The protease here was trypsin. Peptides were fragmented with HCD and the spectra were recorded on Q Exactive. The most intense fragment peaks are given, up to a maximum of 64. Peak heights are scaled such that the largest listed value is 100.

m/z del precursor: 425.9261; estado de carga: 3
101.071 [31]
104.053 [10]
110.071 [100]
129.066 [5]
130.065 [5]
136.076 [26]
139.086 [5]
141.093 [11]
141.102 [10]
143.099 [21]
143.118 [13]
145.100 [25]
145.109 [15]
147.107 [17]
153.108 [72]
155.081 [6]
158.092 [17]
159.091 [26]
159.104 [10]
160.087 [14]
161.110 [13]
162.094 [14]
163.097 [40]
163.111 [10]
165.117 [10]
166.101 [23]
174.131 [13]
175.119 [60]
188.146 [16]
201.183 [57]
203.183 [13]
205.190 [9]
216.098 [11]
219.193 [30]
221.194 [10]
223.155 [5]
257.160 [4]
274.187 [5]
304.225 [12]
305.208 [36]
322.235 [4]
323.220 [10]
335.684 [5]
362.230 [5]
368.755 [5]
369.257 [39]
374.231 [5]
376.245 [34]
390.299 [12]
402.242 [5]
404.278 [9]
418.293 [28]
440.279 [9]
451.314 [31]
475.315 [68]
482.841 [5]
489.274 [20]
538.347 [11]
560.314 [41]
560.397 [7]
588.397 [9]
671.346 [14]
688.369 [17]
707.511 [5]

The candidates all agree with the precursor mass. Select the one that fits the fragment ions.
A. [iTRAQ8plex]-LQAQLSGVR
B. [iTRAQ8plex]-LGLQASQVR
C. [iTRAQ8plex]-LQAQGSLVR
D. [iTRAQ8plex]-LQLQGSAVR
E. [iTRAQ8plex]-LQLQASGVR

Answer: B

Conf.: firm, 99%
Ion assignments: {"imm. Q": 101.071, "y1-NH3": 158.092, "y1": 175.119, "y2-NH3": 257.160, "y2": 274.187, "intact tag": 305.208, "y6-H2O(2+)": 335.684, "a1": 390.299, "y3": 402.242, "b1": 418.293, "b2": 475.315, "y4": 489.274, "y5": 560.314, "a3": 560.397, "b3": 588.397, "y6-NH3": 671.346, "y6": 688.369}